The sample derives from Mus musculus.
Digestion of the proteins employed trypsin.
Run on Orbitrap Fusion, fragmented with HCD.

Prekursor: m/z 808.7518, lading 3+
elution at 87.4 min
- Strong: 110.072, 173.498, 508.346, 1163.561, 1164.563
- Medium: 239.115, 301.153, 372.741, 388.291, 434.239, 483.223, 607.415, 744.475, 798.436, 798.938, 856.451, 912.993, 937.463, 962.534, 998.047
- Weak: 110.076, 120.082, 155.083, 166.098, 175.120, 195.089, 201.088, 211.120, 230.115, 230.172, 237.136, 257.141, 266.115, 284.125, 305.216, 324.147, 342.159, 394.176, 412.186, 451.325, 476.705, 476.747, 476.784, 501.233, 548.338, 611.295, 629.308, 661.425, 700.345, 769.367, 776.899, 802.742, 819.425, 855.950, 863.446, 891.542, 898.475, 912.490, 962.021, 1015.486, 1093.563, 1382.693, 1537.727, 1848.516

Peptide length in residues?
21 residues in total.

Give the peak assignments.
y1 451.33
y2 508.35
y3 607.42
y4 744.48
y4++ 372.74
y5 891.54
y13++ 819.43
y15++ 898.48
y19++ 1093.56
b2 239.12
b6 629.31
b7 700.35
b10 1015.49
b6-H2O 611.30
b8-H2O 769.37
a2 211.12
precursor-H2O+++ 802.74
imm. H 110.07
imm. F 120.08
intact tag 305.22

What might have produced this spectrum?
HTFSGVASVESSSGEAFHVGK[+304.2071]
Match probability: 90%

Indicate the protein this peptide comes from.
Alpha-2-HS-glycoprotein (AHSG, P12763, Bos taurus), residues 313 to 333.

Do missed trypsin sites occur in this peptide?
No missed cleavages.